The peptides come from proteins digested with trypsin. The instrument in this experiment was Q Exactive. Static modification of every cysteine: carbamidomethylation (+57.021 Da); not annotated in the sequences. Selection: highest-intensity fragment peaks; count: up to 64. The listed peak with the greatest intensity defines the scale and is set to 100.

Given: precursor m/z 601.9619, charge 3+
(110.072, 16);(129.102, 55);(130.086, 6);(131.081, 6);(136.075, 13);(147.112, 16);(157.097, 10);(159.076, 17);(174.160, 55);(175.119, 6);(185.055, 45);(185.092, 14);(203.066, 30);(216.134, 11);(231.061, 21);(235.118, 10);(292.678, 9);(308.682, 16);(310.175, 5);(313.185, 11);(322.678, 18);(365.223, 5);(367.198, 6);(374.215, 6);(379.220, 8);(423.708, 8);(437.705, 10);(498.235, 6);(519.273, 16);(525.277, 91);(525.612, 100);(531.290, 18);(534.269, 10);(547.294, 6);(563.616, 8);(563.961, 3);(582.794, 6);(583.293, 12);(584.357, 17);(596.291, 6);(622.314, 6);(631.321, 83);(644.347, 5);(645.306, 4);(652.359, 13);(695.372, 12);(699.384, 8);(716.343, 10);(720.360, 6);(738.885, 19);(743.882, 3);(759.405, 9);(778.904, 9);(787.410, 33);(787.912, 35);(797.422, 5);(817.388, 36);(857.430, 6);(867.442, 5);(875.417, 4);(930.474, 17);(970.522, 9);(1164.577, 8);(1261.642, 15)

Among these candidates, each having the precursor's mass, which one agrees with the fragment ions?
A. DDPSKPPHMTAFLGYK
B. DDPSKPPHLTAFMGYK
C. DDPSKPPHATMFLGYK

Best fit: B

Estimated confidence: 0.99
Fragment ions:
110.072,imm H
129.102,y(1)-H2O
130.086,y(1)-NH3
136.075,imm Y
147.112,y(1)
203.066,a(2)
231.061,b(2)
310.175,y(2)
313.185,int. PSK
367.198,y(3)
437.705,b(8)^2+
498.235,y(4)
525.277,y(14)^3+
525.612,y(14)^3+ 13C
534.269,y(9)^2+
563.616,y(15)^3+
582.794,y(10)^2+
596.291,parent-NH3^3+
622.314,y(11)-H2O^2+
631.321,y(11)^2+
644.347,int. PSKPPH
645.306,y(5)
695.372,y(12)^2+
716.343,y(6)
738.885,y(13)^2+
778.904,y(14)-NH3^2+
787.410,y(14)^2+
787.912,y(14)^2+ 13C
817.388,y(7)
930.474,y(8)
1164.577,y(10)
1261.642,y(11)